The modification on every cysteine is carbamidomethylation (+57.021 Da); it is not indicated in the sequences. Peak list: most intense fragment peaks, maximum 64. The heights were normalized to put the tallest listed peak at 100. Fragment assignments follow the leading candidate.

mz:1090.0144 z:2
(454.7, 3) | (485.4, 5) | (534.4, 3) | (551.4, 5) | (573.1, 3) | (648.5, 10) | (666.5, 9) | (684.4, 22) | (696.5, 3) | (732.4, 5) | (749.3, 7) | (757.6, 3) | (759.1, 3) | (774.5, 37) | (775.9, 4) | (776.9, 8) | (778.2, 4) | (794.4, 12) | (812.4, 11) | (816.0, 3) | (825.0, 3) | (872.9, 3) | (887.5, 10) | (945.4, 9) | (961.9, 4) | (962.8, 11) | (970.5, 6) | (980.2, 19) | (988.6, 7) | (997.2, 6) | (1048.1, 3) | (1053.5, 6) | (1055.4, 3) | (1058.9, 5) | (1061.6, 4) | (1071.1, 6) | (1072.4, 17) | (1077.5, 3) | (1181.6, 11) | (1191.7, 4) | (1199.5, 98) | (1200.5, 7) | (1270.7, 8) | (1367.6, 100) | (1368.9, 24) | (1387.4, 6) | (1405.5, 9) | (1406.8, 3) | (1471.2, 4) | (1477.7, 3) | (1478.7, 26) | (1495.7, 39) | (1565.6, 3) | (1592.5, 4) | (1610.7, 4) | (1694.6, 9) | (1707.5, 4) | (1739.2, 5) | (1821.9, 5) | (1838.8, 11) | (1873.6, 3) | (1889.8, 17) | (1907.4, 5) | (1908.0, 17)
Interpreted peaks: 485.4 [y4], 774.5 [y6], 887.5 [y7], 988.6 [y8], 1199.5 [y10], 1270.7 [y11], 1367.6 [y12], 1495.7 [y13], 1610.7 [y14], 1838.8 [y17], 812.4 [b9], 980.2 [b11], 1077.5 [b12], 1191.7 [b13], 1405.5 [b15], 1565.6 [b16], 1694.6 [b17], 1908.0 [b19], 1181.6 [y10-18], 1477.7 [y13-18], 1478.7 [y13-17], 1821.9 [y17-17], 551.4 [b7-18], 666.5 [b8-18], 794.4 [b9-18], 1889.8 [b19-18], 684.4 [b8 or y12^2+], 1200.5 [y10 13C]
Sequence: PAATGGNDQPAPNTICENVPR
Confidence in the match: high
Modifications: only the fixed ones
Molecular formula: C89H143N29O33S
Calculated mass: 2178.0124 Da
Explained intensity: 71%
Neutral mass: 2178.014 Da
Order not shown by the fragments: P1-T4, G5-N7, N18-V19, P20-R21

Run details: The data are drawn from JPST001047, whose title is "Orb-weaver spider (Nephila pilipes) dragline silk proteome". This sample is of Nephila pilipes origin. The sample: material: dragline silk. The proteins had been digested by trypsin. The data come from LTQ Orbitrap. Expect fragment mass errors of up to 0.5 m/z.